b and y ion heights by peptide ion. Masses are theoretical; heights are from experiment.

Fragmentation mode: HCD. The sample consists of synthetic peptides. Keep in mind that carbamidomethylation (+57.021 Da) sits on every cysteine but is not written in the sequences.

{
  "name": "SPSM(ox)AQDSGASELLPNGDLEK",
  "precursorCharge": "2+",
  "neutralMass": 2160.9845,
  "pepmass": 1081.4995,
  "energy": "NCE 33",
  "mz": [147.1128, 185.0921, 272.1241, 419.1595, 561.2878, 772.3835, 885.4677, 1214.6263, 1342.6849, 1544.7439],
  "height": [18, 12, 9, 9, 6, 100, 21, 10, 6, 9],
  "assignment": ["y1", "b2", "b3", "b4", "y5", "y7", "y8", "y11", "y13", "y15"]
}

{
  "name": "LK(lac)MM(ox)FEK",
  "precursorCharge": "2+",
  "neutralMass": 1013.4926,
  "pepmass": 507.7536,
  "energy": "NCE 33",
  "mz": [147.1128, 276.1554, 296.6453, 314.2074, 423.2238, 445.2479, 451.2115, 570.2592, 592.2833, 701.2997, 739.3517, 901.4158],
  "height": [26, 10, 1, 38, 29, 11, 10, 20, 5, 100, 1, 56],
  "assignment": ["y1", "y2", "b4^2", "b2", "y3", "b3", "y6^2", "y4", "b4", "y5", "b5", "y6"]
}

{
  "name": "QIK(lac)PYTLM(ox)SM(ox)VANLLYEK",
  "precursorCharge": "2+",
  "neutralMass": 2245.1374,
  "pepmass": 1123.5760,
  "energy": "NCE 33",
  "mz": [147.1128, 242.1499, 276.1554, 439.2187, 442.2660, 552.3028, 665.3868, 779.4298, 850.4669, 902.9466, 949.5353, 1183.6028, 1330.6382, 1544.7699, 1804.8860],
  "height": [33, 44, 22, 51, 100, 46, 16, 27, 41, 14, 10, 25, 17, 10, 8],
  "assignment": ["y1", "b2", "y2", "y3", "b3", "y4", "y5", "y6", "y7", "y15^2", "y8", "y10", "y11", "y13", "y15"]
}

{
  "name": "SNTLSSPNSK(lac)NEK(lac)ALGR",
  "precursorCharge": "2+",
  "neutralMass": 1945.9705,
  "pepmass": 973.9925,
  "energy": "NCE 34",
  "mz": [175.1190, 202.0822, 232.1404, 303.1299, 345.2245, 416.2140, 416.2616, 503.2460, 616.3777, 679.3571, 745.4203, 859.4632, 1059.5793, 1146.6113, 1260.6543, 1357.7070, 1444.7390, 1531.7711, 1644.8551],
  "height": [8, 33, 28, 51, 11, 6, 20, 3, 18, 18, 9, 20, 11, 14, 11, 100, 33, 57, 6],
  "assignment": ["y1", "b2", "y2", "b3", "y3", "b4", "y4", "b5", "y5", "y11^2", "y6", "y7", "y8", "y9", "y10", "y11", "y12", "y13", "y14"]
}